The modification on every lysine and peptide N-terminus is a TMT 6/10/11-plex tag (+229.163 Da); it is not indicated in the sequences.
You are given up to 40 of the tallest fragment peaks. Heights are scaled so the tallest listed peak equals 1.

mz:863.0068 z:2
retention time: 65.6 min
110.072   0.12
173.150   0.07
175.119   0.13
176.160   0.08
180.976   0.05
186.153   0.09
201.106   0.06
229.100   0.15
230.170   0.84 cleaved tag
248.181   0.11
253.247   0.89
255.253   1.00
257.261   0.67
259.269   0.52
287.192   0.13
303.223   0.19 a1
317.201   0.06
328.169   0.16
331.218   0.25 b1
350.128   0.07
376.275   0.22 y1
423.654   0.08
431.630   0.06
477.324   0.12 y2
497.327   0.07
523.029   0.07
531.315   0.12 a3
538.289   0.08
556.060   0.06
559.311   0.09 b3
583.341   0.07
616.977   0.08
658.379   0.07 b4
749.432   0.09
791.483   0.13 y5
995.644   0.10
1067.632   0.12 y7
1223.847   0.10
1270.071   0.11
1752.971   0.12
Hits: {"TPMVYLNSITK": 0.99}
Chemical formula: C73[13C]8H135N15[15N]2O21S
Monoisotopic mass: 1723.9948 Da
Precursor error: +2.4 ppm
Cleavages seen: 6 of 10
Order taken from the database: P2-M3, Y5-L6, N7-I9

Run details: The sample analysed here came from Lathyrus oleraceus subsp. oleraceus. Recorded for this sample: material: seed protein isolate. Cleaved with trypsin. Instrument: Q Exactive.